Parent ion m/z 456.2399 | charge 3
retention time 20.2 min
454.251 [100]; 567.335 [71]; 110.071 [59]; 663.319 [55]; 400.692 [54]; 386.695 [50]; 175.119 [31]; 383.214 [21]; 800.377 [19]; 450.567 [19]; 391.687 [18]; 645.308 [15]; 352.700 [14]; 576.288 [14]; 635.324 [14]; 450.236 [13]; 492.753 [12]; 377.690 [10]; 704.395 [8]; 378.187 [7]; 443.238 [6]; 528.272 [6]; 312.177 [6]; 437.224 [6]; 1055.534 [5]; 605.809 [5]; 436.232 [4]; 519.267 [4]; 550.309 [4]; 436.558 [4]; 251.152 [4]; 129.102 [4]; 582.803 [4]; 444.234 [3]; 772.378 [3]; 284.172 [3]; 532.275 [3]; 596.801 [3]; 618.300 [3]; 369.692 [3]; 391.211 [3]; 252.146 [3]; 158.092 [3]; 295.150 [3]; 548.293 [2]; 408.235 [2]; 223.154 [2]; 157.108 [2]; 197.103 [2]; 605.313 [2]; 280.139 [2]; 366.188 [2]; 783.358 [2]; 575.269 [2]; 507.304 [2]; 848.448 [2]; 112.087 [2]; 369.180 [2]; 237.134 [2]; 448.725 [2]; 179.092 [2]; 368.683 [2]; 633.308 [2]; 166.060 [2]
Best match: RFSQGSHLAAHR, high
Calculated monoisotopic mass: 1365.7014 Da
Explained intensity: 83%
Bonds covered: 11 of 11
Order not shown by the fragments: none
Annotation: 110.07: imm H | 112.09: imm R-NH3 | 157.11: y1-H2O | 158.09: y1-NH3 | 175.12: y1 | 223.15: internal-HL-CO | 251.15: internal-HL | 280.14: internal-AAH | 284.17: y5^2 | 295.15: y2-NH3 | 312.18: y2 | 352.70: y6^2 | 366.19: y3-NH3 | 383.21: y3 | 391.21: b3 | 391.69: b7-H2O^2 | 400.69: b7^2 | 437.22: y4-NH3 | 448.73: b8-NH3^2 | 450.24: p-H2O^3 | 450.57: p-NH3^3 | 454.25: y4 | 492.75: b9^2 | 519.27: b4 | 528.27: b10^2 | 532.28: y10^2 | 548.29: a5 | 550.31: y5-NH3 | 567.34: y5 | 576.29: b5 | 596.80: b11^2 | 605.81: y11^2 | 635.32: a6 | 645.31: b6-H2O | 663.32: b6 | 704.40: y6 | 772.38: a7 | 783.36: b7-NH3 | 800.38: b7 | 848.45: y8 | 1055.53: b10

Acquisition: The sample is from Homo sapiens. The proteins were cleaved with trypsin. Fragmentation method: HCD.